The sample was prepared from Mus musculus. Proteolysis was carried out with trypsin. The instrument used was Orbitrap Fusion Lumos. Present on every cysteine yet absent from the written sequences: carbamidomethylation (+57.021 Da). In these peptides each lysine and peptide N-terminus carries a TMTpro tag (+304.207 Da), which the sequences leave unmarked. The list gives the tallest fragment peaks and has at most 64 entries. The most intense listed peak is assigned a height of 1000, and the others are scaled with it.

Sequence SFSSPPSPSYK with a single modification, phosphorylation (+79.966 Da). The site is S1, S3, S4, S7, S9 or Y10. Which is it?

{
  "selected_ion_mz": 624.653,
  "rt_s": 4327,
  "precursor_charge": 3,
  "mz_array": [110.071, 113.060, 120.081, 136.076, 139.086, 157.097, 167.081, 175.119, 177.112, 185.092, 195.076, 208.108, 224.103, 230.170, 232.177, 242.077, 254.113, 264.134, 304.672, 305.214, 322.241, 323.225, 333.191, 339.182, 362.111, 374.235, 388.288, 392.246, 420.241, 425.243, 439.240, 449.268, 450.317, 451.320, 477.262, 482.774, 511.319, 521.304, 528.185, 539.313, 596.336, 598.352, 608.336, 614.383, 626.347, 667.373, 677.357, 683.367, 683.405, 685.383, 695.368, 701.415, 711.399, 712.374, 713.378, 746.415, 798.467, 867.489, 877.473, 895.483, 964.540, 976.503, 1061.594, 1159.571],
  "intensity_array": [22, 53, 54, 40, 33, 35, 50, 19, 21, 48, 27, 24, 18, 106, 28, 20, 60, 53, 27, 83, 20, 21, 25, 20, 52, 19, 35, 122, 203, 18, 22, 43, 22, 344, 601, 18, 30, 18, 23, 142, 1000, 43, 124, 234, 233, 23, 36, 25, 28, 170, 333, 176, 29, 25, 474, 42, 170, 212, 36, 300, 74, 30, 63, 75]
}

The modification is on S7: SFSSPPS[+79.9663]PSYK. The site that agrees with y3 at 701.415 and y4 at 798.467 is S7 and not S9. Supporting ion data: b4 at 713.378 and y7 at 1159.571. Fit: S7, not S4. The ions y2 at 614.383, y3 at 701.415 and y4 at 798.467 fit S7 and not Y10.

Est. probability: 0.99
Annotated peaks: 120.08 (imm F), 136.08 (imm Y), 157.10 (internal-SP-28), 167.08 (internal-SP-18), 185.09 (internal-SP), 305.21 (intact tag), 362.11 (internal-PPS[+79.9663]), 392.25 (b1), 451.32 (y1), 482.77 (y6-98^2), 511.32 (a2), 521.30 (b2-18), 539.31 (b2), 598.35 (a3), 608.34 (b3-18), 614.38 (y2), 626.35 (b3), 683.41 (y3-18), 685.38 (a4), 695.37 (b4-18), 701.42 (y3), 713.38 (b4), 798.47 (y4), 867.49 (y5-98), 964.54 (y6-98), 976.50 (b7-98), 1061.59 (y7-98), 1159.57 (y7)